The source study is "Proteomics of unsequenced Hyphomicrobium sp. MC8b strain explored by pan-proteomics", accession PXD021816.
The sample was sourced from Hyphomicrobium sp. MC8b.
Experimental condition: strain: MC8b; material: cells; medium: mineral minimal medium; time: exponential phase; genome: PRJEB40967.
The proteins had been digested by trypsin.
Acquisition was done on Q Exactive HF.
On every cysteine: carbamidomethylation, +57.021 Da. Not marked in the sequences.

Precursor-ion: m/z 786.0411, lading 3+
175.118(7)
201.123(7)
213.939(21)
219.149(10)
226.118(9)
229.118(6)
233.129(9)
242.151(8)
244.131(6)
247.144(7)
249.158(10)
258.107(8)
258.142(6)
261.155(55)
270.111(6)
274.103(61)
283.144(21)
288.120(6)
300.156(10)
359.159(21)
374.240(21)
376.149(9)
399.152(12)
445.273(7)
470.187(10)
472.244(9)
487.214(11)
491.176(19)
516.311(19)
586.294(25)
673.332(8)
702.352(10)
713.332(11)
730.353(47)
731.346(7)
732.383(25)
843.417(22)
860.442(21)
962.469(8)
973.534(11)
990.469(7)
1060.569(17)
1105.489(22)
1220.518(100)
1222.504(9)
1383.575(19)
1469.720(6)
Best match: SRDINSGPYDDYLQTDAAINK
ID confidence: 0.99
Mods: none | Chemical formula: C100H154N28O38 | Calculated monoisotopic mass: 2355.0979 Da | Precursor error: +1.5 ppm | Backbone bonds with an ion: 14 of 20 | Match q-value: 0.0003
Peak identities:
- 261.155: y2
- 374.240: y3
- 445.273: y4
- 516.311: y5
- 732.383: y7
- 860.442: y8
- 973.534: y9
- 472.244: b4
- 586.294: b5
- 673.332: b6
- 730.353: b7
- 990.469: b9
- 1105.489: b10
- 1220.518: b11
- 1383.575: b12
- 244.131: y2-NH3
- 843.417: y8-NH3
- 713.332: b7-NH3
- 487.214: b9-NH3++
- 702.352: a7
- 962.469: a9
- 201.123: internal-DI-CO
- 229.118: internal-DI
- 242.151: internal-LQ
- 258.107: internal-DAA
- 270.111: internal-TDA-H2O
- 288.120: internal-TDA
- 376.149: internal-PYD
- 491.176: internal-PYDD